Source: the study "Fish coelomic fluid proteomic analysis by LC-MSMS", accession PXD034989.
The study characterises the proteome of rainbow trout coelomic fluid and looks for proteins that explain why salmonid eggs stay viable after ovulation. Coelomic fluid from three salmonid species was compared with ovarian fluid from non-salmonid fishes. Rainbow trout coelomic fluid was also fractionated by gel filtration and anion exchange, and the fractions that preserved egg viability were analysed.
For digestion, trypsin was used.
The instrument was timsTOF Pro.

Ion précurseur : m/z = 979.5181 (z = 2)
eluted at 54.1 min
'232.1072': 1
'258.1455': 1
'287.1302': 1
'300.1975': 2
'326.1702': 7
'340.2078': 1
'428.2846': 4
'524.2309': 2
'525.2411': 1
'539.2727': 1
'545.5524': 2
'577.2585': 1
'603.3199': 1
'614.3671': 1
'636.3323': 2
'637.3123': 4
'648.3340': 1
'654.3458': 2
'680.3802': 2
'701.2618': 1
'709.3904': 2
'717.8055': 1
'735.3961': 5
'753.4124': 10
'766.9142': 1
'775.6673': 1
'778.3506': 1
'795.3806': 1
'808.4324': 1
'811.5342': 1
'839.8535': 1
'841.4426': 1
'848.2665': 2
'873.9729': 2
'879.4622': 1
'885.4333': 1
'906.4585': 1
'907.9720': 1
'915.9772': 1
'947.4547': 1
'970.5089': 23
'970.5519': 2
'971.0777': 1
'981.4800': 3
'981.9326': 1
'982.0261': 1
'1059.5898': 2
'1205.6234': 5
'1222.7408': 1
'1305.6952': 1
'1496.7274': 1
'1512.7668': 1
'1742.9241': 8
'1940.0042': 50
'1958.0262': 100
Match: QSPIDIVPTQAQHDPALK
P(correct): 99%
Modified residues: none; Chemical formula: C86H140N24O28; Monoisotopic mass: 1957.0269 Da; Precursor mass error: -2.7 ppm; Share of listed intensity explained: 65%; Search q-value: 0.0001; Stretches of unproven order: Q1-S2, P3-I4, P8-Q10, H13-D14, P15-L17
Fragment ions:
m/z 1958.0262: precursor
m/z 970.5089: precursor-H2O++
m/z 753.4124: b7
m/z 1742.9241: y16
m/z 326.1702: internal PID
m/z 1205.6234: y11
m/z 735.3961: b7-H2O
m/z 428.2846: y4
m/z 637.3123: b6-NH3
m/z 524.2309: b5-NH3
m/z 636.3323: b6-H2O
m/z 709.3904: y13++
m/z 654.3458: b6
m/z 680.3802: y6
m/z 766.9142: y14++
m/z 906.4585: b17++
m/z 603.3199: y11++
m/z 808.4324: y7
m/z 1512.7668: b14-H2O
m/z 879.4622: y8